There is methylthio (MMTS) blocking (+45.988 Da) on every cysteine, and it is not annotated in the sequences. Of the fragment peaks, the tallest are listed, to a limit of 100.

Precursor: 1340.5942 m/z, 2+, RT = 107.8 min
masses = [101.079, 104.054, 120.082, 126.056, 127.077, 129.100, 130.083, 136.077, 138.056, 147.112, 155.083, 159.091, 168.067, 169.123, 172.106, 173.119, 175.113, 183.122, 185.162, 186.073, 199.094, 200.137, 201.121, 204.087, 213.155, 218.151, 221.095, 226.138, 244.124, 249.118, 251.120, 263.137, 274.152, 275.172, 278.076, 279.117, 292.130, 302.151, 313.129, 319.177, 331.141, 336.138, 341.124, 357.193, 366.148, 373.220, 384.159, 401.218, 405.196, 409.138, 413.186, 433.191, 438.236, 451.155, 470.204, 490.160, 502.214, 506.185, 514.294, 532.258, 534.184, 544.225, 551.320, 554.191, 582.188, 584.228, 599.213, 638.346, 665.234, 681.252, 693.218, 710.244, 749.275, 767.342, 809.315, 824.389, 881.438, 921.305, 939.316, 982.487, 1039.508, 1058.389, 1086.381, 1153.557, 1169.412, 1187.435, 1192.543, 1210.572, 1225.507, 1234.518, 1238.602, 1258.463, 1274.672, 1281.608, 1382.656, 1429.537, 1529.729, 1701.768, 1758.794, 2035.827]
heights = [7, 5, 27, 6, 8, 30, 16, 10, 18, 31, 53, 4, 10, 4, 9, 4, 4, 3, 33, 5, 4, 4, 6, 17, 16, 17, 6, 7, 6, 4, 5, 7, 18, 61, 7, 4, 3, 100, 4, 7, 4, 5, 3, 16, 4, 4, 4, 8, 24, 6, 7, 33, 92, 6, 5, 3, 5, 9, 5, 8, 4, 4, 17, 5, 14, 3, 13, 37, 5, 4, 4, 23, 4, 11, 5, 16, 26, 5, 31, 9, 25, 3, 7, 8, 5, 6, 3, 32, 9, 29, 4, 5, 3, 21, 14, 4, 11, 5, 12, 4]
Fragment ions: imm M 104.05, imm F 120.08, imm Y 136.08, y1 147.11, int(PG) 155.08, a2 185.16, y2-NH3 201.12, y2 218.15, int(FM-CO) 251.12, y3 275.17, int(FM) 279.12, int(YGA) 292.13, int(PGF) 302.15, int(GFM) 336.14, int(PGFM) 433.19, y4 438.24, y5 551.32, int(PGFMC) 582.19, y6 638.35, int(PGFMCQ) 710.24, y9 881.44, y10 982.49, y11 1039.51, y12 1153.56, y13 1210.57, y25-H2O++ 1225.51, y25++ 1234.52, y14 1281.61, y15 1382.66, y16 1529.73, y18 1701.77, y19 1758.79, y21 2035.83
Proposed sequence: VIPGFMCQGGDFTAGNGTGGESIYGAK (confidence 99%)
PTMs: only the fixed ones
Precursor mass error: -1.1 ppm
Intensity explained: 61%
Cleavages seen: 18 of 26
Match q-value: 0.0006
Neutral mass: 2679.174 Da
Residues the ladder does not order: V1-I2, P3-M6, C7-Q8, G10-D11, G19-E21

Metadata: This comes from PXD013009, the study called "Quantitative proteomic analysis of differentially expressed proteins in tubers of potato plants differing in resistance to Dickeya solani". The analysed material came from Solanum tuberosum. The study compares tuber proteomes of potato cultivars and diploid Solanum hybrid clones that are highly resistant or susceptible to the soft-rot bacterium Dickeya solani. Tubers were wounded and inoculated with bacteria, mock-inoculated with water, or left intact, and sampled 8 hours later for label-free proteomics. Proteolytic enzyme: trypsin. These spectra were measured on Q Exactive.